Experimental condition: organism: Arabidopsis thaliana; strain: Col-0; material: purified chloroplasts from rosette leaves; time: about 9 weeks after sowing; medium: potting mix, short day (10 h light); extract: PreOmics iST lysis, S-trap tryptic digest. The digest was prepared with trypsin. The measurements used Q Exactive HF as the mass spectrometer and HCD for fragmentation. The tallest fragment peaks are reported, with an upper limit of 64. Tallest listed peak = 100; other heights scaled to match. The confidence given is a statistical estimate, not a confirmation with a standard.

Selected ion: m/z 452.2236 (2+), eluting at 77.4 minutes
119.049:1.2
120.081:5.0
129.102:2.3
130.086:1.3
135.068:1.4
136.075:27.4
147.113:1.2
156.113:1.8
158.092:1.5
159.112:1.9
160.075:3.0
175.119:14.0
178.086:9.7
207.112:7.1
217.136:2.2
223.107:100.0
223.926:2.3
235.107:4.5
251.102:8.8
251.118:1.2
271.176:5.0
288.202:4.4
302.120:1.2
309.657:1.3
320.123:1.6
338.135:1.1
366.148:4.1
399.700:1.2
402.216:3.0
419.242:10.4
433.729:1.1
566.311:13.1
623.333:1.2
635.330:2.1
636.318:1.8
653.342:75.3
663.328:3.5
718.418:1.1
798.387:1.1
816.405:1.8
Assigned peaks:
175.119  y1
288.202  y2
419.242  y3
566.311  y4
653.342  y5
816.405  y6
251.102  b2
338.135  b3
158.092  y1-NH3
271.176  y2-NH3
402.216  y3-NH3
635.330  y5-H2O
636.318  y5-NH3
399.700  y6-H2O²⁺
320.123  b3-H2O
223.107  a2
207.112  internal SF-CO
235.107  internal SF
366.148  internal SFM
120.081  immonium F
136.075  immonium Y
Best hit: SYSFMLR
Confidence: high, 99%
Theoretical neutral mass: 902.4320 Da
Precursor mass error: +0.7 ppm
Matched intensity: 88%
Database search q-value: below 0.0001
Order not fixed by the main ion series: none